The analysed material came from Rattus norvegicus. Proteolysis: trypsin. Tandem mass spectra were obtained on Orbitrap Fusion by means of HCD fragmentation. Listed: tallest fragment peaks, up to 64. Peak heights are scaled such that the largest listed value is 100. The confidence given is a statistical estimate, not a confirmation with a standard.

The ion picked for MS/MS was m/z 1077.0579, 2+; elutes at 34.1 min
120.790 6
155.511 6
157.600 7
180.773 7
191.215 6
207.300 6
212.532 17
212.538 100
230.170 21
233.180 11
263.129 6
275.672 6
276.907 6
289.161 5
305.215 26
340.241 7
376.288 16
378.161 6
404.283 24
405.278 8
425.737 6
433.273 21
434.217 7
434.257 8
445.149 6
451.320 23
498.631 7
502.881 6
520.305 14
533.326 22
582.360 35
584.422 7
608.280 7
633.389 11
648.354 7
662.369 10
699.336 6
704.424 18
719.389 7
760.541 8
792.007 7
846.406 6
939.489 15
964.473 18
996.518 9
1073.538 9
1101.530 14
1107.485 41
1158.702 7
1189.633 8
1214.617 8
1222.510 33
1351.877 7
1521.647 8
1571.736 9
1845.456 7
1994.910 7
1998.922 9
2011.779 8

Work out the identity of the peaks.
451.320 -> y1 +K(+304.21); 582.360 -> y2 +M; 939.489 -> y5 +NQD; 1189.633 -> y7 +HI; 404.283 -> b1 +(+304.21)-V; 533.326 -> b2 +E; 662.369 -> b3 +E; 719.389 -> b4 +G; 964.473 -> b6 +MN; 1101.530 -> b7 +H; 1214.617 -> b8 +I; 1571.736 -> b11 +NQD; 376.288 -> a1; 1073.538 -> a7; 305.215 -> intact tag

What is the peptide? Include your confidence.
(+304.21)-VEEGMNHINQDMK(+304.21)
Conf.: firm, 99%

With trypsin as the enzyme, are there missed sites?
The peptide contains none.

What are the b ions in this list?
b1, b2, b3, b4, b6, b7, b8 and b11.

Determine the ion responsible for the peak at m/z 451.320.
That peak, m/z 451.320, is y1: the last residue (K), charge 1+.